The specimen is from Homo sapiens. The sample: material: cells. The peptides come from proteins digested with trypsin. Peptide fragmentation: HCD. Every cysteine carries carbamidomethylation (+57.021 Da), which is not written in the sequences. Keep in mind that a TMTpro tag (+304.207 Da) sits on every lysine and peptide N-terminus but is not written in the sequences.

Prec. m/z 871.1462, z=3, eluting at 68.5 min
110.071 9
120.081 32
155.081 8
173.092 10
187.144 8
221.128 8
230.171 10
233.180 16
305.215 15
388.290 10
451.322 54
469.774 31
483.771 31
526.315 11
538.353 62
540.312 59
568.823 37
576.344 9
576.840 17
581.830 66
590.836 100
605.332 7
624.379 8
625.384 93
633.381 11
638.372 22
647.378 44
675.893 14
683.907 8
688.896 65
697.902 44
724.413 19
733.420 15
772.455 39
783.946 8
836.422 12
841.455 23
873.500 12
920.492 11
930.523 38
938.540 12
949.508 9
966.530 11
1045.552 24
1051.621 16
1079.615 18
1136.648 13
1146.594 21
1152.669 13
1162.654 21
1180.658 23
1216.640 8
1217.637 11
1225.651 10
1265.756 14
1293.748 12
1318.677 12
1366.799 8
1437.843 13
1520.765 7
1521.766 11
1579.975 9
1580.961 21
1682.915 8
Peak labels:
- y1, 451.322
- y2, 538.353
- y3, 625.384
- y4, 772.455
- y5, 873.500
- y6, 930.523
- y7, 1045.552
- y8, 1146.594
- y9, 1217.637
- y10, 1318.677
- b2, 576.344
- b5, 966.530
- b5 2+, 483.771
- b6, 1079.615
- b6 2+, 540.312
- b7, 1180.658
- b7 2+, 590.836
- b8, 1293.748
- b8 2+, 647.378
- b9 2+, 697.902
- b10 2+, 733.420
- b11 2+, 783.946
- b12 2+, 841.455
- b14 2+, 920.492
- b4-NH3, 836.422
- b5-NH3, 949.508
- b7-H2O, 1162.654
- b7-H2O 2+, 581.830
- b8-H2O 2+, 638.372
- b9-H2O 2+, 688.896
- b10-H2O 2+, 724.413
- a5, 938.540
- a6, 1051.621
- a7, 1152.669
- a8, 1265.756
- TA-H2O internal, 155.081
- TA internal, 173.092
- imm(F), 120.081
- tag ion, 305.215
Peptide call: RDNYLLTITATDGTFSSK
Reliability: very strong, 99%
Modifications: only the fixed ones; Formula: C103[13C]14H189N25[15N]4O37; Precursor error: +0.7 ppm; Explained intensity: 78%; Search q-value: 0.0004; Protein: Protocadherin Fat 1 (FAT1, Q14517); Location: 2989-3006; Taxon: Homo sapiens; Precursor neutral mass: 2610.417 Da; Residues the ladder does not order: R1-D2, N3-L5